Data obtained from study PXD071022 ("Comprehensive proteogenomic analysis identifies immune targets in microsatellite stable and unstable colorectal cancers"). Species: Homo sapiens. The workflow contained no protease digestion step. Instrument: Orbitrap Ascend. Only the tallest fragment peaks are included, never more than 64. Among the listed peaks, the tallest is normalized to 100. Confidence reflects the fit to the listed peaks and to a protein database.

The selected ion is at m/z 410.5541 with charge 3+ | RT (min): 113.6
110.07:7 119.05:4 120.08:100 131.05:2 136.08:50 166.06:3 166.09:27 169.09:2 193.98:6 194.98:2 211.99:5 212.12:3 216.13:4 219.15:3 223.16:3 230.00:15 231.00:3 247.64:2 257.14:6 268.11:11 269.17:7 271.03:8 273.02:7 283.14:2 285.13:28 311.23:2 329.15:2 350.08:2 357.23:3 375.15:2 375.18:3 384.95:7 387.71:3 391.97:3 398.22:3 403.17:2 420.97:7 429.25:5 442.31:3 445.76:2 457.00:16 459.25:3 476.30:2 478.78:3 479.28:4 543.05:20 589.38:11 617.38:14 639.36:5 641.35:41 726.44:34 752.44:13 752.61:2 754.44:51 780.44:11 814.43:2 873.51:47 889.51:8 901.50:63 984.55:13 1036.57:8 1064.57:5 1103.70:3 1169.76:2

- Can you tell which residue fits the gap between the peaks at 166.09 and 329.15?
  Taking the difference yields 163.06, in agreement with tyrosine (Y), residue mass 163.06.

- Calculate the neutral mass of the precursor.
  The expression (m/z − 1.00728) × 3 evaluates to 1228.640 Da.

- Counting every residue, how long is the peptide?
  Its length is 9 residues.

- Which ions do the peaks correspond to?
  {"166.09": "y1 +F", "329.15": "y2 +Y", "285.13": "b2 +FH", "398.22": "b3 +I", "641.35": "b5 +SR", "754.44": "b6 +L", "901.50": "b7 +F", "1064.57": "b8 +Y", "814.43": "y6-H2O", "257.14": "a2", "726.44": "a6", "873.51": "a7", "1036.57": "a8", "357.23": "ISR internal", "110.07": "H immonium", "120.08": "F immonium", "136.08": "Y immonium"}

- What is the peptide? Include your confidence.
  FHISRLFYF
Chance of being right: 99%

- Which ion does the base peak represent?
  The signal at m/z 120.08 corresponds to F immonium, namely the immonium ion of phenylalanine.

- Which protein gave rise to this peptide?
  Translocating chain-associated membrane protein 1 (TRAM1, Q15629), residues 233 to 241.

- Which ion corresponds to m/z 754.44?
  mz=754.44; ion=b6; description=the first 6 residues (FHISRL), charge 1+

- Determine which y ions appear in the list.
  y1 and y2.